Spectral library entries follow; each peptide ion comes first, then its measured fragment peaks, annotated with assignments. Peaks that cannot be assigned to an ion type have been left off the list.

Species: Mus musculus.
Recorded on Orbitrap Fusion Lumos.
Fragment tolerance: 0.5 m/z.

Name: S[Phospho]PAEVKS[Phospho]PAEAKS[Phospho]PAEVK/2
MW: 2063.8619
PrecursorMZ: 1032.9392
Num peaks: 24
129.1 72 y1-H2O+
147.1 20 y1+
167.0 18 b2-H3PO4+
238.1 100 b3-H3PO4+
246.1 23 y2+
318.1 14 b3-H2O+
336.1 13 b3+
367.2 76 b4-H3PO4+
368.2 16 b4-H3PO4+ iso1
446.3 15 y4+
447.2 15 b4-H2O+
465.2 18 b4+
466.2 45 b5-H3PO4+
525.3 22 y5-H2O+
543.3 99 y5+
544.3 21 y5+ iso1
594.3 31 b6-H3PO4+
595.3 15 b6-H3PO4+ iso1
612.4 90 y6-H3PO4+
613.3 26 y6-H3PO4+ iso1
740.4 17 y7-H3PO4+
811.4 28 y8-H3PO4+
1108.6 40 y11-H3PO4+
1206.5 14 y11+
Estimated probability: 99%

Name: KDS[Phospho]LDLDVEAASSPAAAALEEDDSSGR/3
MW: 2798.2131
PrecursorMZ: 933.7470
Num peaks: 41
157.1 26 y1-H2O+ or b3-H3PO4++
175.1 20 y1+
215.1 20 y2-NH3+
244.1 21 b2+
406.2 100 y4+
407.1 22 y4+ iso1
521.1 59 y5+
522.0 17 y5+ iso1
548.3 23 b9++
584.1 22 b10++
636.2 33 y6+
639.3 28 b5+
654.3 22 b6-H3PO4+
752.3 19 b6+
765.3 64 y7+
766.3 25 y7+ iso1
769.4 36 b7-H3PO4+
867.3 89 b7+
868.4 63 b7+ iso1
876.3 28 y8-H2O+
894.4 100 y8+
895.4 45 y8+ iso1
966.4 46 b8+
967.4 23 b8+ iso1
997.5 18 b9-H3PO4+
1007.4 99 y9+
1008.5 60 y9+ iso1
1068.5 17 b10-H3PO4+
1078.5 82 y10+
1079.5 59 y10+ iso1
1095.5 51 b9+
1096.5 29 b9+ iso1
1149.6 54 y11+
1150.6 40 y11+ iso1
1166.5 24 b10+
1220.6 35 y12+
1221.6 23 y12+ iso1
1291.7 18 y13+
1292.6 17 y13+ iso1
1388.6 36 y14+
1389.6 31 y14+ iso1
Estimated probability: 99%